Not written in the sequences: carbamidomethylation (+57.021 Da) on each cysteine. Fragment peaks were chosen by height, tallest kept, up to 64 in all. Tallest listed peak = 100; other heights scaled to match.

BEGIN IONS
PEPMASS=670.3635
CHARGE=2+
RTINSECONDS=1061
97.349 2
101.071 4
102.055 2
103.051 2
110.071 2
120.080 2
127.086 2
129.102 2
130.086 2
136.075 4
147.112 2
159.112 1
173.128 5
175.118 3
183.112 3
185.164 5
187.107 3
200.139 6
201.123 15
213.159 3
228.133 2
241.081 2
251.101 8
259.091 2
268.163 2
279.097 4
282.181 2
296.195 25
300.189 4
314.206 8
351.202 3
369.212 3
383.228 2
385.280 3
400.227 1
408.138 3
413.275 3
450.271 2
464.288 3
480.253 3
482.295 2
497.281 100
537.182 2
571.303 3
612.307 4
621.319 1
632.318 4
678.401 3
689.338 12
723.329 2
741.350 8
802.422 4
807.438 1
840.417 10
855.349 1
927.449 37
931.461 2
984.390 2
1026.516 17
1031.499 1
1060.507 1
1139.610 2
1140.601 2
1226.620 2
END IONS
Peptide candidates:
#1 LSIVSVEDPPQR - very strong
Mods: none
Elemental formula: C58H98N16O20
Mass error: -1.4 ppm
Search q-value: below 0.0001
Precursor neutral mass: 1338.712 Da
Order not fixed by the main ion series: L1-S2, P10-Q11
Peak annotations:
  101.071 imm(Q)
  102.055 imm(E)
  159.112 internal-VS-CO
  173.128 a2
  175.118 y1
  183.112 b2-H2O
  185.164 internal-IV-CO
  187.107 internal-VS
  201.123 b2
  213.159 internal-IV
  282.181 internal-SIV-H2O
  296.195 b3-H2O
  300.189 internal-SIV
  314.206 b3
  385.280 a4
  400.227 y3
  413.275 b4
  480.253 y4-NH3
  482.295 b5-H2O
  497.281 y4
  612.307 y5
  741.350 y6
  840.417 y7
  927.449 y8
  1026.516 y9
  1139.610 y10

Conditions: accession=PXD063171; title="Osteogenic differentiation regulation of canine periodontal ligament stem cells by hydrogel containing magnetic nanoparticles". This sample is of Canis lupus lupus origin. Sample details: material: periodontal ligament stem cells. The peptides come from proteins digested with trypsin. MS used: Q Exactive.